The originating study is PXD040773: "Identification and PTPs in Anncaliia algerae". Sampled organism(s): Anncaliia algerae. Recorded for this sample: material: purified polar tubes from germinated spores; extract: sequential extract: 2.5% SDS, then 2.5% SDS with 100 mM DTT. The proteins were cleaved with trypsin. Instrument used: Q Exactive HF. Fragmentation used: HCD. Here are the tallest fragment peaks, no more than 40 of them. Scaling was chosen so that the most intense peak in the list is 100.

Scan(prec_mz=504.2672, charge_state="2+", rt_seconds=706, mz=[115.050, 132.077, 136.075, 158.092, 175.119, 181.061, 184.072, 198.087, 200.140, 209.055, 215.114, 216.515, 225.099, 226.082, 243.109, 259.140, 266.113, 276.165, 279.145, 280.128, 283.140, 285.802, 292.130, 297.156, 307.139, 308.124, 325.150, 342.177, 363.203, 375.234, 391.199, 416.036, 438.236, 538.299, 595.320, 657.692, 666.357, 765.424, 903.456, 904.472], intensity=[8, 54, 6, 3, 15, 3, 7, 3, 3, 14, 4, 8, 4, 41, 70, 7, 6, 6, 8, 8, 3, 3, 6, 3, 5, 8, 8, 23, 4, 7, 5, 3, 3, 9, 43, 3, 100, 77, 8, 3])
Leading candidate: NQVAGYVTR
Estimated probability: 0.99
Competing matches: -
PTMs: none
Formula: C43H70N14O14
Monoisotopic mass: 1006.5196 Da
Error: +0.3 ppm
Explained intensity: 73%
Species: Anncaliia algerae
Observed mass: 1006.520 Da
Order not shown by the fragments: N1-Q2
Assignments: immonium Y at 136.08; y1-NH3 at 158.09; y1 at 175.12; a2 at 215.11; b2-H2O at 225.10; b2-NH3 at 226.08; b2 at 243.11; y2-NH3 at 259.14; y2 at 276.17; internal-AGY at 292.13; b3-NH3 at 325.15; b3 at 342.18; y3 at 375.23; internal-VAGY at 391.20; y8-H2O++ at 438.24; y4 at 538.30; y5 at 595.32; y6 at 666.36; y7 at 765.42